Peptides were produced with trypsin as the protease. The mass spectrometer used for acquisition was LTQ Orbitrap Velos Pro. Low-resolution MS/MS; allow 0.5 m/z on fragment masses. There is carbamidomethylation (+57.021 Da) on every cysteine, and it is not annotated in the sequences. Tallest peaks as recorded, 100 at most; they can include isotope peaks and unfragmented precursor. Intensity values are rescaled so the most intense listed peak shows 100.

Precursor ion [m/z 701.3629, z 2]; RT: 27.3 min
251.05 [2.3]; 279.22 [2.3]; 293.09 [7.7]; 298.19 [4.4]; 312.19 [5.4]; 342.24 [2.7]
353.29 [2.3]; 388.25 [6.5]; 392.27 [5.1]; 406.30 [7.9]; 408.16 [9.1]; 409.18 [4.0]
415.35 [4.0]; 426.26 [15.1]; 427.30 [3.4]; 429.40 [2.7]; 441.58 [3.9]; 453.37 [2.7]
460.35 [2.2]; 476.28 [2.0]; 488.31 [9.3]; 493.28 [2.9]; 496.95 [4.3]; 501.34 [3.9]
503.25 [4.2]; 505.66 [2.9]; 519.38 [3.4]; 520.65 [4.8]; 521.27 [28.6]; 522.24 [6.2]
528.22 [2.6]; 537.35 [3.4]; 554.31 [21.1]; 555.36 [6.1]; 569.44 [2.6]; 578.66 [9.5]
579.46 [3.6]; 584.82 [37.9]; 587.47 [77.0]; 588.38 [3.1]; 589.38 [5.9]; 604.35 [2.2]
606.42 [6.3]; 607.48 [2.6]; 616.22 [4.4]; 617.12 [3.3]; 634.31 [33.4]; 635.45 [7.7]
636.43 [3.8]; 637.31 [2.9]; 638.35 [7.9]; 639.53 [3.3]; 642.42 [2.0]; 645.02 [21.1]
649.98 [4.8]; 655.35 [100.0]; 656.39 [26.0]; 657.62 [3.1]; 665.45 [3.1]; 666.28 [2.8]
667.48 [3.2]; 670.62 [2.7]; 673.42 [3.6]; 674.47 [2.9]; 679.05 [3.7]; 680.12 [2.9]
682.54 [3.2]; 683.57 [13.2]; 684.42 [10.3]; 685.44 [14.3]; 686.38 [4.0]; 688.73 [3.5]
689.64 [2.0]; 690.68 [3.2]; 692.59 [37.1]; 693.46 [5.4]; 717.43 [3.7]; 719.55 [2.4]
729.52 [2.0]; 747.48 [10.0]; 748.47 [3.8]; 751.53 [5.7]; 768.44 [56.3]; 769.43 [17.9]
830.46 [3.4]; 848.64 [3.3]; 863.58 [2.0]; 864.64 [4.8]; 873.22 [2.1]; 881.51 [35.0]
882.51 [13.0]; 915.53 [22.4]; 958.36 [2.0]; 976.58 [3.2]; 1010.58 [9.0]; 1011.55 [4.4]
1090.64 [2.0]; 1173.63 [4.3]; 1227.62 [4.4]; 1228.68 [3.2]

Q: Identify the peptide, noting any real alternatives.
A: IDYELITQNHR (99%)

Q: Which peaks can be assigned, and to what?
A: y2 +HR = 312.19, y3 +N = 426.26, y4 +Q = 554.31, y5 +T = 655.35, y6 +I = 768.44, y7 +L = 881.51, y8 +E = 1010.58, y9 +Y = 1173.63, y9(2+) = 587.47, y10(2+) +D = 645.02, b3 +IDY = 392.27, b4 +E = 521.27, b5 +L = 634.31, b6 +I = 747.48, b8 +TQ = 976.58, b9 +N = 1090.64, b10 +H = 1227.62, y3-H2O = 408.16, y5-NH3 = 638.35, y7-H2O = 863.58, b4-H2O = 503.25, b7-H2O = 830.46, a4 = 493.28, prec-H2O(2+) = 692.59, y3 13C = 427.30, b4 13C = 522.24, y4 13C = 555.36, b5 13C = 635.45, y5-NH3 13C = 639.53, y5 13C = 656.39, b6 13C = 748.47, y6 13C = 769.43, y7 13C = 882.51, y8 13C = 1011.55, b10 13C = 1228.68

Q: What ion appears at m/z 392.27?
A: Identity of m/z 392.27: b3 - the first 3 residues (IDY), charge 1+.